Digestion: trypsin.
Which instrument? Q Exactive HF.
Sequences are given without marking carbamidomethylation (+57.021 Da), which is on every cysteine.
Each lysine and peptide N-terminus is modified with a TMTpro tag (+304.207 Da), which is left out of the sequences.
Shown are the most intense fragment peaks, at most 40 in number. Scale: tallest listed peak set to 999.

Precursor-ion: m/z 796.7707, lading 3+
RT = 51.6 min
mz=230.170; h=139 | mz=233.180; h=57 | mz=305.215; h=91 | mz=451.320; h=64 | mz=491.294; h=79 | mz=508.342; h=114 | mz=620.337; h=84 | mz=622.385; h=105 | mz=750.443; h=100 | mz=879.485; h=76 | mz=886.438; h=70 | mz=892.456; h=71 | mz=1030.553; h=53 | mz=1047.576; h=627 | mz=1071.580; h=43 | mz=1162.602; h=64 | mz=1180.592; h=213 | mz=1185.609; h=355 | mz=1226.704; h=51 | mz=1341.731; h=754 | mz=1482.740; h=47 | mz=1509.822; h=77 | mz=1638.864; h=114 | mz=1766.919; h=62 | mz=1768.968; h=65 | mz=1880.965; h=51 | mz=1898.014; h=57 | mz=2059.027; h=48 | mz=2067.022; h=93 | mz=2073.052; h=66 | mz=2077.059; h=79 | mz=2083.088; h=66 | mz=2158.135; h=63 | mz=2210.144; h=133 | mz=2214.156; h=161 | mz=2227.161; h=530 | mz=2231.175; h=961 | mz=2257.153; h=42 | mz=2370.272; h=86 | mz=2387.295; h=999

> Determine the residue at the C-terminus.
The residue is lysine (K).

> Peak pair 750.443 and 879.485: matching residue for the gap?
Here the gap is 129.042, a match for glutamate (E) with its residue mass of 129.043.

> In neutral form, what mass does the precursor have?
Using (m/z − 1.00728) × 3, the mass is 2387.290 Da.

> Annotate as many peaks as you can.
305.215 is tag ion | 451.320 is y_1 | 491.294 is b_1 | 508.342 is y_2 | 620.337 is b_2 | 622.385 is y_3 | 750.443 is y_4 | 879.485 is y_5 | 1030.553 is y_7-17 | 1047.576 is y_7 | 1162.602 is y_8 | 1226.704 is b_5 | 1341.731 is b_6 | 1509.822 is b_8 | 1638.864 is b_9 | 1766.919 is b_10 | 1768.968 is y_11 | 1880.965 is b_11 | 1898.014 is y_12

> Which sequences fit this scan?
#1 WESSKDPAEQNGK, firm

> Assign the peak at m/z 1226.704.
For m/z 1226.704, the assignment is b_5: the first 5 residues (WESSK), charge 1+.

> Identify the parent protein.
Eukaryotic translation initiation factor 4 gamma, 3 (Eif4g3, A0A8I6A378), residues 1733 to 1745 (other genes whose proteins hold it: 1).

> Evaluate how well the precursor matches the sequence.
The calculated value is m/z 796.7707, and the resulting error is 0.0 ppm.